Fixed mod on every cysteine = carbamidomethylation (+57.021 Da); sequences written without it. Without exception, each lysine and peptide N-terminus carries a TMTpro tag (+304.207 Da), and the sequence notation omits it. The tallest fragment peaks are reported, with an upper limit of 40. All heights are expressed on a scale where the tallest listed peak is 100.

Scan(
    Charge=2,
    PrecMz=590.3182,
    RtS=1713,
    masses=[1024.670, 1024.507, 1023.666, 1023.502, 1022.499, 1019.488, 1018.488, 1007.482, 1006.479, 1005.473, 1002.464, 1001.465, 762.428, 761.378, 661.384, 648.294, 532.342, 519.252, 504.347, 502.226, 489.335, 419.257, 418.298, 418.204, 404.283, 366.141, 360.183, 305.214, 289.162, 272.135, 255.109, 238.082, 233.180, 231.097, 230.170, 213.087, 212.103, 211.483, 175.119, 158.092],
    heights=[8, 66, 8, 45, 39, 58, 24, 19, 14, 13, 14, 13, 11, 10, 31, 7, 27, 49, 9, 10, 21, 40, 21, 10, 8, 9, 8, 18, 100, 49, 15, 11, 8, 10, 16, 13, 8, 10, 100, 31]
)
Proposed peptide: NLETENR (prob. 0.99)
Modified residues: only the fixed ones; Cleavages seen: 6 of 6; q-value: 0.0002; Protein match: Keratin, type I cytoskeletal 18 (Krt18, Q5BJY9); Position in protein: 92-98; Species: Rattus norvegicus; Neutral mass: 1178.622 Da; Order not shown by the fragments: none
Annotation: 158.092 y1-NH3 | 175.119 y1 | 213.087 int ET-H2O | 231.097 int ET | 272.135 y2-NH3 | 289.162 y2 | 305.214 cleaved tag | 418.204 y3 | 419.257 b1 | 502.226 y4-NH3 | 504.347 a2 | 519.252 y4 | 532.342 b2 | 648.294 y5 | 661.384 b3 | 761.378 y6 | 762.428 b4

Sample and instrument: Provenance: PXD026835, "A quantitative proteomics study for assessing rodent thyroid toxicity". Taxon: Rattus norvegicus. Conditions of this sample: strain: Wistar (RjHan:WI), male; material: liver; fraction: 2. Proteins were proteolysed with trypsin. The spectra come from Q Exactive HF, and fragmentation was by HCD.